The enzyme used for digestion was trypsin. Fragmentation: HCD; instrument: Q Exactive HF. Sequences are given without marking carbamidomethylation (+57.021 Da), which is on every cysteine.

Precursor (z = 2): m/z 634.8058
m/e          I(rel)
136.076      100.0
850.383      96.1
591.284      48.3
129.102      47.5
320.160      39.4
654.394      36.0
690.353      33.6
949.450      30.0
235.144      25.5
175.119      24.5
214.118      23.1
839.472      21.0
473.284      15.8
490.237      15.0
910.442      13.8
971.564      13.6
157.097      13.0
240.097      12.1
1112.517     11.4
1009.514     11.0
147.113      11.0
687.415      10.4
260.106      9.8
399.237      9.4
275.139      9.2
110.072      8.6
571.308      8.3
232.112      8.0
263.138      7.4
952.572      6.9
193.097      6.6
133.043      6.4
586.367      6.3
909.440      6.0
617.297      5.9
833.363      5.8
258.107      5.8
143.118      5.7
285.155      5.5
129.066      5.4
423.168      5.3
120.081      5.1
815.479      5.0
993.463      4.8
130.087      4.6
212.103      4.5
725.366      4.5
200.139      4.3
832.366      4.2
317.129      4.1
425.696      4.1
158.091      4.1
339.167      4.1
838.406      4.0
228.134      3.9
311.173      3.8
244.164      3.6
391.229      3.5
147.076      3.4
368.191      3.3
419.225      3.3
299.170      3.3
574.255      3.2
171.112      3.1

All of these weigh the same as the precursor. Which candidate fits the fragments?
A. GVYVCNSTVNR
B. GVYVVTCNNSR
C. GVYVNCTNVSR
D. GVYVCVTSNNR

D, GVYVCVTSNNR. How many b and y ions match? 9 for A, 9 for B, 8 for C and 11 for D.

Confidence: high, 99%
Assigned peaks: immonium Y 136.076, y7 850.383, y5 591.284, a2 129.102, b3 320.160, y6 690.353, y8 949.450, internal VY-CO 235.144, y1 175.119, y4 490.237, b2 157.097, y9 1112.517, internal VC 260.106, internal VC-CO 232.112, internal VY 263.138, immonium C(cam) 133.043, y7-NH3 833.363, internal YVC 423.168, y7-H2O 832.366, y7²⁺ 425.696, y1-NH3 158.091, b4 419.225, y5-NH3 574.255